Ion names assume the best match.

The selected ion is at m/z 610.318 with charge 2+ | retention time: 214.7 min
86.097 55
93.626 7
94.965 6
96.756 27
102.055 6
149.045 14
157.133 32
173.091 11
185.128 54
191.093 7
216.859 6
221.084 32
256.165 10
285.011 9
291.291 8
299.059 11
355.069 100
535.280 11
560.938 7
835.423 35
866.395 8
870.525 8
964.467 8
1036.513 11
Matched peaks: 535.28 [y5], 835.42 [y9], 964.47 [y10], 185.13 [b2], 256.17 [b3], 157.13 [a2], 86.10 [L/I immonium], 102.06 [E immonium]
Call: IAAEGGSVSVSSR (prob. 90%)
Mods: none; Molecular formula: C49H86N16O20; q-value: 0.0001; Protein: Dehydrogenase/reductase SDR family member 4 (TRIADDRAFT_60225, B3S7M7); Precursor neutral mass: 1218.621 Da

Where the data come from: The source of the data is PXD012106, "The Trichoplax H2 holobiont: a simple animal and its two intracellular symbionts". Sample origin: Trichoplax sp. H2. Sample conditions: material: whole animals. Proteolysis was carried out with trypsin. These are HCD spectra acquired on Q Exactive.